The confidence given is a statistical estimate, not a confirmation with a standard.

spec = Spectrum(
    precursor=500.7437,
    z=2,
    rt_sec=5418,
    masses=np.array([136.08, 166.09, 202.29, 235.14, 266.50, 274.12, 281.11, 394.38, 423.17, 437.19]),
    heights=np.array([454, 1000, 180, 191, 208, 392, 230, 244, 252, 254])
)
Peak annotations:
* 166.09 = y1
* 281.11 = y2
* 274.12 = b2
* 437.19 = b3
* 423.17 = int. C(+57.02)YV
* 136.08 = imm Y
First choice: LC(+57.02)YVALDF
Probability correct: 99%
Could also be: none close
Monoisotopic mass: 999.4736 Da | Share of listed intensity explained: 76% | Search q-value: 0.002 | Neutral mass: 999.473 Da | Stretches of unproven order: L1-C2, V4-L6

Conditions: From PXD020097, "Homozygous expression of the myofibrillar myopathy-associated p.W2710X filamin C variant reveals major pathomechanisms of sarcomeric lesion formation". The material is from Mus musculus. Sample conditions: material: soleus muscle fiber sarcoplasm, laser-microdissected; extract: tryptic digest. Cleaved with trypsin. Instrument of acquisition: Q Exactive.